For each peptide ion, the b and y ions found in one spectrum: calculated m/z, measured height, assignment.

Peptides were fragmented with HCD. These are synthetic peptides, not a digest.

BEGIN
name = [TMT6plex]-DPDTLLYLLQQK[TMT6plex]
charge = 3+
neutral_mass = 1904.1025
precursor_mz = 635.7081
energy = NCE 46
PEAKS
345.197: 52 (b1)
376.276: 63 (y1)
442.250: 3 (b2)
504.334: 39 (y2)
557.277: 50 (b3)
632.393: 22 (y3)
658.325: 78 (b4)
745.477: 15 (y4)
771.409: 100 (b5)
884.493: 60 (b6)
1021.624: 2 (y6)
1047.556: 11 (b7)
END

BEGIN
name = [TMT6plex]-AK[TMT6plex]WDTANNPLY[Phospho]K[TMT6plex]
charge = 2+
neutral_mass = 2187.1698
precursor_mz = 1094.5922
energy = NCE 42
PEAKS
301.207: 34 (b1)
376.276: 100 (y1)
566.332: 5 (b6++)
619.305: 48 (y2)
623.353: 23 (b7++)
658.465: 77 (b2)
680.375: 53 (b8++)
728.901: 9 (b9++)
732.389: 10 (y3)
785.443: 5 (b10++)
829.442: 70 (y4)
844.545: 18 (b3)
943.485: 9 (y5)
944.492: 4 (y11++)
959.571: 92 (b4)
1057.528: 4 (y6)
1060.619: 15 (b5)
1128.565: 3 (y7)
1131.656: 10 (b6)
1229.613: 5 (y8)
1245.699: 16 (b7)
1359.742: 17 (b8)
END

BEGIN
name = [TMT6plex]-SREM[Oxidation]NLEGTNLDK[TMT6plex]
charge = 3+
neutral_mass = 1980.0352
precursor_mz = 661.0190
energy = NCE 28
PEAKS
301.677: 9 (b3++)
376.276: 100 (y1)
432.216: 9 (b5++)
488.758: 9 (b6++)
491.303: 82 (y2)
553.279: 45 (b7++)
581.790: 9 (b8++)
604.387: 45 (y3)
632.314: 18 (b9++)
689.335: 36 (b10++)
718.430: 36 (y4)
745.877: 18 (b11++)
803.391: 36 (b12++)
876.499: 36 (y6)
END

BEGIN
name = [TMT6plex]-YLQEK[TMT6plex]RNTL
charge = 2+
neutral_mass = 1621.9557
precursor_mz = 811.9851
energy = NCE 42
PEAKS
393.234: 100 (b1)
430.779: 16 (y5++)
503.294: 12 (y4)
506.318: 51 (b2)
634.376: 39 (b3)
638.893: 15 (b6++)
695.914: 17 (b7++)
746.438: 9 (b8++)
763.419: 42 (b4)
860.552: 47 (y5)
989.594: 13 (y6)
1117.653: 16 (y7)
1230.737: 29 (y8)
END

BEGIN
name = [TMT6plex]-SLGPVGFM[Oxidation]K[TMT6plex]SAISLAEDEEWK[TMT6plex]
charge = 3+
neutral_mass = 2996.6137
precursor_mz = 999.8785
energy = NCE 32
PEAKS
317.202: 48 (b1)
376.276: 100 (y1)
430.286: 55 (b2)
487.308: 51 (b3)
562.355: 66 (y2)
683.429: 32 (b5)
691.398: 31 (y3)
696.410: 16 (b9++)
724.877: 35 (y10++)
739.926: 23 (b10++)
760.396: 89 (y11++)
775.444: 49 (b11++)
820.440: 72 (y4)
831.986: 57 (b12++)
875.502: 33 (b13++)
887.519: 17 (b7)
932.044: 25 (b14++)
935.467: 30 (y5)
967.563: 53 (b15++)
982.541: 15 (y13++)
1032.084: 15 (b16++)
1064.510: 28 (y6)
1089.598: 30 (b17++)
1135.547: 40 (y7)
1158.103: 13 (y16++)
1218.640: 15 (b19++)
1248.631: 11 (y8)
1256.164: 9 (y18++)
1284.675: 9 (y19++)
1335.663: 34 (y9)
1448.747: 13 (y10)
1519.784: 8 (y11)
END

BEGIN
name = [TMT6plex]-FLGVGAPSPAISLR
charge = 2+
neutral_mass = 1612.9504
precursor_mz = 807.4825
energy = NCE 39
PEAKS
175.119: 44 (y1)
288.203: 8 (y2)
375.235: 9 (y3)
377.239: 100 (b1)
488.319: 4 (y4)
490.323: 47 (b2)
547.344: 63 (b3)
559.356: 2 (y5)
646.413: 33 (b4)
656.409: 13 (y6)
703.434: 48 (b5)
743.441: 3 (y7)
774.471: 66 (b6)
840.494: 46 (y8)
871.524: 1 (b7)
911.531: 12 (y9)
958.556: 22 (b8)
968.552: 48 (y10)
1067.621: 11 (y11)
1124.642: 51 (y12)
1126.646: 11 (b10)
1237.726: 39 (y13)
1239.730: 4 (b11)
1326.762: 3 (b12)
END

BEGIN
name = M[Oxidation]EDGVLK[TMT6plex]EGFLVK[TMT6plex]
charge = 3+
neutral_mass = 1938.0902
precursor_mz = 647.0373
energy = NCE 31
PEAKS
277.085: 28 (b2)
376.276: 79 (y1)
392.112: 21 (b3)
449.134: 15 (b4)
475.344: 76 (y2)
509.776: 10 (b7++)
548.202: 12 (b5)
574.297: 4 (b8++)
588.428: 55 (y3)
602.808: 4 (b9++)
639.913: 73 (y7++)
661.286: 4 (b6)
696.455: 100 (y8++)
735.497: 24 (y4)
745.989: 8 (y9++)
774.500: 50 (y10++)
792.518: 38 (y5)
832.013: 58 (y11++)
896.535: 11 (y12++)
921.561: 25 (y6)
END